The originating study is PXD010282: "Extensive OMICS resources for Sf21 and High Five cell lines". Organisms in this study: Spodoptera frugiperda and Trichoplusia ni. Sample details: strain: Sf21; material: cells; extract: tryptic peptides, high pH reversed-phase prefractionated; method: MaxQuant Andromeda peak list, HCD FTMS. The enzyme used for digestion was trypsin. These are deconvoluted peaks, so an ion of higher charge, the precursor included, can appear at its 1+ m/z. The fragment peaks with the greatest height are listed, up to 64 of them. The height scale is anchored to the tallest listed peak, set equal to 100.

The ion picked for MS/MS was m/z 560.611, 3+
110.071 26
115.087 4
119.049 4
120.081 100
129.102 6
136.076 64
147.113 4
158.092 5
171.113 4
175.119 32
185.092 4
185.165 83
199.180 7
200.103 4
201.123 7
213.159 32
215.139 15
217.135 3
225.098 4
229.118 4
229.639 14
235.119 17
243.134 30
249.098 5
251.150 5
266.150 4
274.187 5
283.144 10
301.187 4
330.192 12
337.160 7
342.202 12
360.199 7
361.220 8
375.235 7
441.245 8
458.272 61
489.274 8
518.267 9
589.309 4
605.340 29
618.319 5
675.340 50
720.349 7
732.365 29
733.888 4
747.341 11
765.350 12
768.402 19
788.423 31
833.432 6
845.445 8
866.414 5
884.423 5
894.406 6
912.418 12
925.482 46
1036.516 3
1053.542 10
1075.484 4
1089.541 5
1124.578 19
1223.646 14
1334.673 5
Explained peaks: 175.119: y1 +R; 274.187: y2 +V; 361.220: y3 +S; 458.272: y4 +P; 229.639: y4^2; 605.340: y5 +F; 768.402: y6 +Y; 235.119: b2 +HP; 765.350: b8; 912.418: b9 +F; 1075.484: b10 +Y; 158.092: y1-NH3; 441.245: y4-NH3; 330.192: b3-H2O; 747.341: b8-H2O; 894.406: b9-H2O; 884.423: a9; 185.092: int PS; 215.139: int LE-CO; 243.134: int LE; 110.071: imm. H; 120.081: imm. F; 136.076: imm. Y
Top candidate: HPLEGSSGFYFPSVR
ID confidence: almost certain, 99%
Other contenders: none found
Molecular formula: C78H110N20O22
Calculated mass: 1678.8104 Da
Backbone bonds with an ion: 8 of 14
Protein match: Nucleolar complex protein 4 homolog (LOC118262295, A0A2H1WWW0)
Taxon: Spodoptera frugiperda